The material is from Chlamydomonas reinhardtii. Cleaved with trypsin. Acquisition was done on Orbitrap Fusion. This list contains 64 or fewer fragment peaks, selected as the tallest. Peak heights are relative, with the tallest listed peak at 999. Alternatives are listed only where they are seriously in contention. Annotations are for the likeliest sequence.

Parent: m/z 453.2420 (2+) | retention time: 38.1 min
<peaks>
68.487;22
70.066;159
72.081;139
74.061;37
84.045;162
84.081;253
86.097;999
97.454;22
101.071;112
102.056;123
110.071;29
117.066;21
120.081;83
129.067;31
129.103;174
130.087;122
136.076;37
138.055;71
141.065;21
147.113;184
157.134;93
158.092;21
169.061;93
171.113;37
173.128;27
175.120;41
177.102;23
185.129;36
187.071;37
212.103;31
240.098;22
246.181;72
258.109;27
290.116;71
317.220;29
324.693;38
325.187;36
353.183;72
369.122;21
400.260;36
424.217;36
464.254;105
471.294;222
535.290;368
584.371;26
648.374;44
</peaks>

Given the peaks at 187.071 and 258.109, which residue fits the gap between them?
With a residue mass of 71.037, alanine (A) matches the gap of 71.038.

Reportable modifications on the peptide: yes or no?
Yes, modified as follows: oxidation on M6.

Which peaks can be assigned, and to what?
y1+ 147.113; y2+ 246.181; y3+ 317.220; y4+ 464.254; y5+ 535.290; y6+ 648.374; y6++ 324.693; b2+ 187.071; b3+ 258.109; y1-H2O+ 129.103; y1-NH3+ 130.087; y5-CH4SO+ 471.294; b2-H2O+ 169.061; b3-H2O+ 240.098; b4-H2O+ 353.183; b5-H2O+ 424.217; a1+ 102.056; GA-CO internal 101.071; GA internal 129.067; AL-CO internal 157.134; AV internal 171.113; AL internal 185.129; AM(ox)A internal 290.116; imm. V 72.081; imm. E-H2O 84.045; imm. K-NH3 84.081; imm. L/I 86.097

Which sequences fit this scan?
1. EGALAM(ox)AVK, probability 0.99

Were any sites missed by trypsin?
No missed cleavages.

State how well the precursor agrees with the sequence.
Computed m/z 453.2417, giving +0.7 ppm error.

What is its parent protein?
Metal-dependent protein hydrolase (CHLRE_02g118900v5, A0A2K3E3H5), residues 314 to 322.

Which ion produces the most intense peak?
The signal at m/z 86.097 is annotated imm. L/I: the immonium ion of leucine or isoleucine.